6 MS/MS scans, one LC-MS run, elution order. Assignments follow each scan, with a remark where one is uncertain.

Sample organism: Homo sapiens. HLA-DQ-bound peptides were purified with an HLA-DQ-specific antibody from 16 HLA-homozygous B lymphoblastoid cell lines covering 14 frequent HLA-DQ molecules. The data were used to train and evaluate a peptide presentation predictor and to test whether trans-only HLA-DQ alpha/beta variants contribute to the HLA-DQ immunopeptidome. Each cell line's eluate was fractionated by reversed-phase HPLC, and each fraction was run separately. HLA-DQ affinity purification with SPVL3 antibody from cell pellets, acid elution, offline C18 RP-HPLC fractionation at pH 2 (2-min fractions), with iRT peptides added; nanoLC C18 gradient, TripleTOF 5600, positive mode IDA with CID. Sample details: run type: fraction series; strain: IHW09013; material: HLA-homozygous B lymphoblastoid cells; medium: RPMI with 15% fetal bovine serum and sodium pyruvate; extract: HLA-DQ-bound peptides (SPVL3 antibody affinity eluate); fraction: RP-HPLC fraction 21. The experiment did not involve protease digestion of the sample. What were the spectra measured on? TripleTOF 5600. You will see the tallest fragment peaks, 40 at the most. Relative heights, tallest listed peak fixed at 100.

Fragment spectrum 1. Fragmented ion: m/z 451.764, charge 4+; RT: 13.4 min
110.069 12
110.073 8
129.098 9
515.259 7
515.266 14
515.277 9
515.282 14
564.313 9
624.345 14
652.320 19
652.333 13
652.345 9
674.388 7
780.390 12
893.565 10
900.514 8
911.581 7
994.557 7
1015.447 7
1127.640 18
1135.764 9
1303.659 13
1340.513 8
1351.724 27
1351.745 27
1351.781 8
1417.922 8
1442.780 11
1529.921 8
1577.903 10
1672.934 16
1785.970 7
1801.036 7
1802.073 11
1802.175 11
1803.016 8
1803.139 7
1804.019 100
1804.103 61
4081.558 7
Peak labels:
mz,ion
564.313,y14+++
515.277,b4
652.333,b5
780.390,b6
674.388,b11++
1672.934,b14
624.345,a5
1804.019,precursor
110.073,immonium H
Candidate: IRMNHQALVRKLPDL
Est. probability: 90%
Theoretical neutral mass: 1803.0301 Da
Species: Homo sapiens
Neutral mass: 1803.027 Da

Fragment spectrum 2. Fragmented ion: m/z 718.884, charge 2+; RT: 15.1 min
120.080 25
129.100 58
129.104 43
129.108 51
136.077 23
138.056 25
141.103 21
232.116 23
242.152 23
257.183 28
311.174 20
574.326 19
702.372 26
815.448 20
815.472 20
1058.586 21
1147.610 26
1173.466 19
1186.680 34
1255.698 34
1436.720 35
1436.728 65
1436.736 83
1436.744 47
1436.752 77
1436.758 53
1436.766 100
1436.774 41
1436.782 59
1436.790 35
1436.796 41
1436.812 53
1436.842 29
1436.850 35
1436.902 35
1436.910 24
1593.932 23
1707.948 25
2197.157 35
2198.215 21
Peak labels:
mz,ion
574.326,y6
702.372,y7
815.472,y8
1058.586,y11
1186.680,y12
1436.758,precursor
120.080,immonium F
Candidate: FCKGSVIQKALGGE
Est. probability: 90%
Theoretical neutral mass: 1435.7493 Da
Species: Bos taurus
Neutral mass: 1435.753 Da

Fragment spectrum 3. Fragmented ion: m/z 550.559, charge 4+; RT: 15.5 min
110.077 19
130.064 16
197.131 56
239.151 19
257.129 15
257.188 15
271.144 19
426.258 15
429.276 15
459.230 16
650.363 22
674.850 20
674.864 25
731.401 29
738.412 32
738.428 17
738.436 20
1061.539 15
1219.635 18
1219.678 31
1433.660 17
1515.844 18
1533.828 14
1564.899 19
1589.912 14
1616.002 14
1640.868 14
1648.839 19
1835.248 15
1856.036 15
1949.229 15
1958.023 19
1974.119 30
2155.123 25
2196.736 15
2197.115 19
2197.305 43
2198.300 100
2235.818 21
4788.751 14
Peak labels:
mz,ion
650.363,y5
1219.635,y11
674.850,y12++
731.401,y13++
1589.912,y14
738.428,b6
426.258,b7++
1856.036,y16-H2O
1958.023,y17-NH3
197.131,a2
Candidate: [Gln->pyro-Glu]-QITQRKLEAARAAEQLRAY
Est. probability: 90%
Theoretical neutral mass: 2198.1920 Da
Species: Homo sapiens
Neutral mass: 2198.207 Da

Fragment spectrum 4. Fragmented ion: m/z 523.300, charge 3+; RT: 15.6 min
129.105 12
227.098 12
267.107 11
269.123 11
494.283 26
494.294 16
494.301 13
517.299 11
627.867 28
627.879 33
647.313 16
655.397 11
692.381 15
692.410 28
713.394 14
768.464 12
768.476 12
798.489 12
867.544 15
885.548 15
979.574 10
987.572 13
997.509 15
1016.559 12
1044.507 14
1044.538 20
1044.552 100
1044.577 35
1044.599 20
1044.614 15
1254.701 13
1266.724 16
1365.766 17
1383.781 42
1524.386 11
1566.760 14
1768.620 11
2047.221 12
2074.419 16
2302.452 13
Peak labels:
mz,ion
885.548,y7
627.879,y12++
1383.781,y13
692.410,y13++
494.283,y14+++
867.544,y7-H2O
1365.766,y13-H2O
517.299,precursor-H2O+++
Candidate: SPEGAGALLRKQELV
Est. probability: 60%
Runners-up: other, probability 40%
Neutral mass: 1566.878 Da

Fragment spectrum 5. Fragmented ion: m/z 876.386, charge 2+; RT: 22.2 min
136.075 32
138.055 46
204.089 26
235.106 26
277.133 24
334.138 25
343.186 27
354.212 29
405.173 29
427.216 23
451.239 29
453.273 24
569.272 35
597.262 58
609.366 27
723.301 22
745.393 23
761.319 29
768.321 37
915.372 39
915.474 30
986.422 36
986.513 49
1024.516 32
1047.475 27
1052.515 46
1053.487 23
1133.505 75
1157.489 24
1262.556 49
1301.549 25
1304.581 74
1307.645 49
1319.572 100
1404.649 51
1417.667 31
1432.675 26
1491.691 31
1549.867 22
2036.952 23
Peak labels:
mz,ion
597.262,b6
768.321,b8
915.372,b9
986.422,b10
1133.505,b11
1262.556,b12
1319.572,b13
1432.675,b14
1301.549,b13-H2O
569.272,a6
1404.649,a14
334.138,internal-FEG
405.173,internal-AFEG
Candidate: SASDVHGNFAFEGIGDE
Est. probability: 99%
Theoretical neutral mass: 1750.7435 Da
Species: Homo sapiens
Neutral mass: 1750.757 Da

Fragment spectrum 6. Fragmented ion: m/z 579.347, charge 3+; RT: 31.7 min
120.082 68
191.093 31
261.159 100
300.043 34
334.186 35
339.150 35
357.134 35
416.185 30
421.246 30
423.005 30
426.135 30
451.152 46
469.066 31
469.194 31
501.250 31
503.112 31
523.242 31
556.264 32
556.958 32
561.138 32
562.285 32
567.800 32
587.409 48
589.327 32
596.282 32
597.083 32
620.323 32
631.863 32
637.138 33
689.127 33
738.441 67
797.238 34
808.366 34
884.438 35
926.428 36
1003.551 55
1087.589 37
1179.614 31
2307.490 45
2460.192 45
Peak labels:
mz,ion
738.441,y13++
261.159,b2
1003.551,b9
120.082,immonium F
Candidate: LFNLLVSICIVFLNK
Est. probability: 45%
Runners-up: other, probability 55%
Neutral mass: 1735.019 Da